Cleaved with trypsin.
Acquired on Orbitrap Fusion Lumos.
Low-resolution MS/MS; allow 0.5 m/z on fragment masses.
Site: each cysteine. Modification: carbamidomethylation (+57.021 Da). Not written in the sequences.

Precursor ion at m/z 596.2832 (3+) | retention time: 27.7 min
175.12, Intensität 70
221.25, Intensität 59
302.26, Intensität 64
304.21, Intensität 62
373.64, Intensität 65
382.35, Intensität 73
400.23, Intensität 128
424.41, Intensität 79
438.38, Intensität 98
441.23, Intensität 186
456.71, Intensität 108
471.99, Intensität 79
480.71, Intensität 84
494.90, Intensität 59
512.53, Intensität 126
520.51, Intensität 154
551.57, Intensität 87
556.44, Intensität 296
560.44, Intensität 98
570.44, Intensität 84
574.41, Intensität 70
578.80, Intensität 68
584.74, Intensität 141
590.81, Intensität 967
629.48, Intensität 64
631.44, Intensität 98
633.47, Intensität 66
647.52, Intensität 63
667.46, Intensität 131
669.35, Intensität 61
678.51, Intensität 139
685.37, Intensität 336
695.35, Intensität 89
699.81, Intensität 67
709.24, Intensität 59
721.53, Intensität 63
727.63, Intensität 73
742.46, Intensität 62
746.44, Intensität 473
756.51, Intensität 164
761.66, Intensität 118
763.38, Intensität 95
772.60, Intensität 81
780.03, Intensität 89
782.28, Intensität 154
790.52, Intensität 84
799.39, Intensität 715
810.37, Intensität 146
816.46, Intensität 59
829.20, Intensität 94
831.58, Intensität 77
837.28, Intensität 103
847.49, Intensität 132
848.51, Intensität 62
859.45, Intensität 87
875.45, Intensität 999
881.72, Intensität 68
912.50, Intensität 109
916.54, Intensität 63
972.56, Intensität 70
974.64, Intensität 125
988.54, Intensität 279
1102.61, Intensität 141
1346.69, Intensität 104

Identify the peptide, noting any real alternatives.
LDRFVDELNEDHER
Certainty: secure, 99%
Other candidates: none found

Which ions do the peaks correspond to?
{"y1": 175.12, "y2": 304.21, "y3": 441.23, "y3^2+": 221.25, "y4": 556.44, "y5": 685.37, "y6": 799.39, "y6^2+": 400.23, "y7": 912.50, "y7^2+": 456.71, "y9^2+": 578.80, "y12^2+": 780.03, "y12^3+": 520.51, "y13^2+": 837.28, "b5": 631.44, "b6": 746.44, "b7": 875.45, "b7^2+": 438.38, "b8": 988.54, "b8^2+": 494.90, "b9": 1102.61, "b11": 1346.69, "b12^2+": 742.46, "y6-NH3": 782.28, "y8-H2O^2+": 512.53}

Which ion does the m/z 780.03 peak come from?
Peak m/z 780.03 -> y12^2+: the last 12 residues (RFVDELNEDHER), charge 2+.

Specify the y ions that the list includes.
y1, y2, y3, y4, y5, y6, y7, y9, y12 and y13.

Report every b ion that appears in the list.
b5, b6, b7, b8, b9, b11 and b12.